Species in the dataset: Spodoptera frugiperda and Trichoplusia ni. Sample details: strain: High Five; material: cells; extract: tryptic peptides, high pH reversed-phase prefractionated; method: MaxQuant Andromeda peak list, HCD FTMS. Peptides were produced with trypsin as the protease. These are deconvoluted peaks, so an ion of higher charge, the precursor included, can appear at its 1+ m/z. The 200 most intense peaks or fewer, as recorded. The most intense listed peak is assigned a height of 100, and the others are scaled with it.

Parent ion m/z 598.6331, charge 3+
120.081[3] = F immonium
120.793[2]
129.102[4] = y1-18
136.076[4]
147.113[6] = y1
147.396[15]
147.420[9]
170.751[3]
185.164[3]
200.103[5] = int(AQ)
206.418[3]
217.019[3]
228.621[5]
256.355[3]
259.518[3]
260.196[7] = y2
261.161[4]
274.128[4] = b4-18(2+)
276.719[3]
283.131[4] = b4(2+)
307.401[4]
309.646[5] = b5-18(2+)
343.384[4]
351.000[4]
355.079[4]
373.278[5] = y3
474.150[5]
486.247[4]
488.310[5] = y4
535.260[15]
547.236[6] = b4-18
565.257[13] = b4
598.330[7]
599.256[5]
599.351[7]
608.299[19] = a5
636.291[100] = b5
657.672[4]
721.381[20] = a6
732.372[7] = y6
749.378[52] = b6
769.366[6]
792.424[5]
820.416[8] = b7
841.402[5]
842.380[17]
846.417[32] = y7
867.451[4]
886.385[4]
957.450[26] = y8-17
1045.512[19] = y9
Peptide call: RFC(cam)TAIAQNDEDILK (prob. 0.99)
Mods: carbamidomethylation on C3
Calculated mass: 1792.8778 Da
Precursor mass error: -0.2 ppm
Explained intensity: 68%
Bond coverage: 10 of 14
Species: Trichoplusia ni
Measured neutral mass: 1792.877 Da
Order not shown by the fragments: R1-T4, D10-E11